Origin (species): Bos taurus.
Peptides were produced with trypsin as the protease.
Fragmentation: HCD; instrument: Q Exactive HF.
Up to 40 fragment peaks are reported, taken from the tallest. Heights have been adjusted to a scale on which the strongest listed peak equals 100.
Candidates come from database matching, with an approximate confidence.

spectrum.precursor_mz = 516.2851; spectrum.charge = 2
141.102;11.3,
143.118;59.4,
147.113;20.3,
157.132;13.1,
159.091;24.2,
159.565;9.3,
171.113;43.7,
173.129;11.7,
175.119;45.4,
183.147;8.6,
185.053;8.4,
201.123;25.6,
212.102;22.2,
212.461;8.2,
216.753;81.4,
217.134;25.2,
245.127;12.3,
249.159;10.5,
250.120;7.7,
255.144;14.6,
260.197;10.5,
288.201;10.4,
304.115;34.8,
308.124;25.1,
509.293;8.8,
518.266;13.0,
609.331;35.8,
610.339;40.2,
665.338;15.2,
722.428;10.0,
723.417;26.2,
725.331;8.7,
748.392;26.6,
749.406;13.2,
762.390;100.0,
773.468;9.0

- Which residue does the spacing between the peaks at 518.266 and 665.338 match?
  The separation is 147.072, consistent with phenylalanine (F) at residue mass 147.068.

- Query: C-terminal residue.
  Arginine, R.

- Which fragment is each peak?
  143.118 -> a2 | 171.113 -> b2 | 175.119 -> y1 | 245.127 -> y2-NH3 | 518.266 -> y5 | 665.338 -> y6 | 762.390 -> y7

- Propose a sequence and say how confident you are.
  1. GIVPFQAGSR (98%)